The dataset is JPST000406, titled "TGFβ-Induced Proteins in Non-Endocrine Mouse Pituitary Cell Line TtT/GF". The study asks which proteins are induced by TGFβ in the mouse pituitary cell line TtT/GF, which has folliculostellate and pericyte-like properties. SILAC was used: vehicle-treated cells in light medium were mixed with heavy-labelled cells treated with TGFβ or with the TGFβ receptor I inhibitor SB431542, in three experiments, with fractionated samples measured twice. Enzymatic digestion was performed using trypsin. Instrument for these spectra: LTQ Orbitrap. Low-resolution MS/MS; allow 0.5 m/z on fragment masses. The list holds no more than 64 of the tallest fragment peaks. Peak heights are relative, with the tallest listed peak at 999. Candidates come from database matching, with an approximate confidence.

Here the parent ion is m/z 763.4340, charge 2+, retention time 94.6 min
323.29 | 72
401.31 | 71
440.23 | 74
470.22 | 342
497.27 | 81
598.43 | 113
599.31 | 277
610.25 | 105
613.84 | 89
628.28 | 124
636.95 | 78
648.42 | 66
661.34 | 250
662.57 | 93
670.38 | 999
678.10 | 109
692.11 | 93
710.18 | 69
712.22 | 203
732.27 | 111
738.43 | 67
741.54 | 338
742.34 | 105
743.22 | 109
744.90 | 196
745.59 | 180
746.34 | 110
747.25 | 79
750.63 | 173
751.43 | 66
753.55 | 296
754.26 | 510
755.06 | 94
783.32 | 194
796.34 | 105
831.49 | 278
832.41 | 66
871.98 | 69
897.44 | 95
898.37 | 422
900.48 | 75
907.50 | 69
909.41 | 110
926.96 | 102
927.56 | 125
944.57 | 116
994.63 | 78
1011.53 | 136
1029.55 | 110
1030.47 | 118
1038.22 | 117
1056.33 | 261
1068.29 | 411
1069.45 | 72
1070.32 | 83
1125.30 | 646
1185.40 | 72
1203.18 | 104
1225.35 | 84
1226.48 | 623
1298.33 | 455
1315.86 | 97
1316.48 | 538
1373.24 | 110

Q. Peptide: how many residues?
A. 15 residues.

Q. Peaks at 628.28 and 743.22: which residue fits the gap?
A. The observed gap, 114.94, agrees with the residue mass of aspartate (D), 115.03.

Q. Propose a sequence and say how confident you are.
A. SVLTGGLDALEFIGK[Label:13C(6)]
Est. probability: 99%
Also possible: none close

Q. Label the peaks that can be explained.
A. y3 (323.29), b4 (401.31), b5-H2O (440.23), y4 (470.22), b6-H2O or y9-H2O^2 (497.27), y5 (599.31), b7-H2O (610.25), y12^2 (613.84), b7 (628.28), y13^2 (670.38), y6 (712.22), b8 (743.22), prec-H2O^2 (754.26), y7 (783.32), b9-H2O (796.34), y8 (898.37), b10-H2O (909.41), b10 (927.56), y9 (1011.53), b11 (1056.33), y10 (1068.29), y10 13C (1069.45), y11 (1125.30), b12-H2O (1185.40), y12 (1226.48), b13 (1316.48)

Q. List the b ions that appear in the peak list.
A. b4, b7, b8, b10, b11 and b13.